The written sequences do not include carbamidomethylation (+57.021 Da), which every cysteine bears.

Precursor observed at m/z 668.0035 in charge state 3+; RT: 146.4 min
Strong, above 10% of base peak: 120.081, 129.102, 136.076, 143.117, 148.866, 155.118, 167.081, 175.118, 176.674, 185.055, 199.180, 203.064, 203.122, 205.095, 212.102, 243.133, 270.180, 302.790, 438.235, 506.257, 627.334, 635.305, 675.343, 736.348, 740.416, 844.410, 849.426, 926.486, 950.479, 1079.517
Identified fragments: y4 506.257, y6 736.348, y1 175.118, y8 950.479, y9 1079.517, y7 849.426, internal GVI 270.180, a2 203.064, y5 635.305
ID: DDPNVGVIIETLTEHGHR
Estimated confidence: 90%
Elemental formula: C85H136N26O30; Calculated mass: 2000.9916 Da; Bonds covered: 7 of 17; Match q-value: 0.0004; Protein match: Glutathione synthetase (gshB, B4EUS2); Species: Proteus mirabilis; Order not shown by the fragments: D1-I9, H15-H17

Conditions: Organisms in this study: Candida albicans and Proteus mirabilis HI4320. Sample conditions: strain: HI4320; medium: KBM cell culture medium; treatment: none (unconditioned medium); time: 5 h. Proteins were digested with trypsin. MS instrument: Q Exactive HF.